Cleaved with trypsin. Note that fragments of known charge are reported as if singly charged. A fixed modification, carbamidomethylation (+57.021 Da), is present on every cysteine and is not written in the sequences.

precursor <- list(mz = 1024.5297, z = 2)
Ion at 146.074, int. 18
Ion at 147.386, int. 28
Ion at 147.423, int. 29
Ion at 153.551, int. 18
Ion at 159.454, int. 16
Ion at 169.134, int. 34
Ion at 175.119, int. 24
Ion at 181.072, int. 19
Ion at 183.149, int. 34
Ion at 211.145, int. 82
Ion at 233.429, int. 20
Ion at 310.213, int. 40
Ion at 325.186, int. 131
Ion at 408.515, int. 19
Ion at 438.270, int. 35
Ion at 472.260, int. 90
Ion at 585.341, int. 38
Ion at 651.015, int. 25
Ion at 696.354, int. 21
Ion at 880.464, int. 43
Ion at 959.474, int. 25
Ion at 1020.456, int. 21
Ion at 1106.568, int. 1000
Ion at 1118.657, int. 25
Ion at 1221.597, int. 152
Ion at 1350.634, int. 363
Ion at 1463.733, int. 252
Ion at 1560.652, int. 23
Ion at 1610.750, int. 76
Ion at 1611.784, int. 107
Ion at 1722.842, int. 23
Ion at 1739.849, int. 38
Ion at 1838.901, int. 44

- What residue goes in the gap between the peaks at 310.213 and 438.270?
  Between the peaks lies a gap of 128.057, matching glutamine (Q), for which the residue mass is 128.059.

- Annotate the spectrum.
  y1 (175.119), a2 (183.149), b2 (211.145), b3 (310.213), internal-PVQ (325.186), b4 (438.270), internal-PVQF (472.260), b5 (585.341), y5 (696.354), y16-NH3 2+ (959.474), y9 (1106.568), y10 (1221.597), y11 (1350.634), y12 (1463.733)

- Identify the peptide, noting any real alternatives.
  LPVQFIEDPELAYVMQR
Estimated probability: 99%
Not ruled out: -